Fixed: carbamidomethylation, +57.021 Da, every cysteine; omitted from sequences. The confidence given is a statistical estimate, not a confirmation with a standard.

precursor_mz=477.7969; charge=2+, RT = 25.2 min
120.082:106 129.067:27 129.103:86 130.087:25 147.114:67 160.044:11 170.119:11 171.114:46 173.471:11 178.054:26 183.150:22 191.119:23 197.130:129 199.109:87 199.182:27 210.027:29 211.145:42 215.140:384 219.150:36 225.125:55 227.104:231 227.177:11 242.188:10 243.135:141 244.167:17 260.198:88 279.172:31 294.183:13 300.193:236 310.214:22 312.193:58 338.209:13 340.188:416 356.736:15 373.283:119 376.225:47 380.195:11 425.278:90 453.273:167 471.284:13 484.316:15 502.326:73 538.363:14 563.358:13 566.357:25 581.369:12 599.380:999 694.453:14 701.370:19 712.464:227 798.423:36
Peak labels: [(147.114, "y1 +K"), (260.198, "y2 +I"), (373.283, "y3 +I"), (502.326, "y4 +E"), (599.380, "y5 +P"), (300.193, "y5^2"), (712.464, "y6 +I"), (356.736, "y6^2"), (243.135, "b2 +EI"), (453.273, "b4 +IP"), (129.103, "y1-H2O"), (130.087, "y1-NH3"), (242.188, "y2-H2O"), (484.316, "y4-H2O"), (581.369, "y5-H2O"), (694.453, "y6-H2O"), (225.125, "b2-H2O"), (338.209, "b3-H2O"), (215.140, "a2"), (425.278, "a4"), (183.150, "int IP-CO"), (199.109, "int PE-CO"), (199.182, "int II-CO"), (211.145, "int IP"), (227.104, "int PE"), (227.177, "int II"), (340.188, "int IPE")]
Shortlist: {"EIIPEIIK": 0.99}
Theoretical neutral mass: 953.5797 Da
Precursor mass error: -0.5 ppm
Explained intensity: 83%
Bond coverage: 6 of 7
Organism: Kuenenia stuttgartiensis
Precursor neutral mass: 953.579 Da
Order taken from the database: E1-I2

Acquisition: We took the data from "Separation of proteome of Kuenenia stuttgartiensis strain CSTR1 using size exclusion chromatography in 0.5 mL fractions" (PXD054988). Source organism: Candidatus Kuenenia stuttgartensis. Conditions of this sample: run type: fraction series; strain: CSTR1; material: cell extract; extract: size exclusion fraction F17 (0.5 mL); fraction: F17. The proteins were cleaved with trypsin. Note that the data were acquired on Orbitrap Fusion with HCD fragmentation.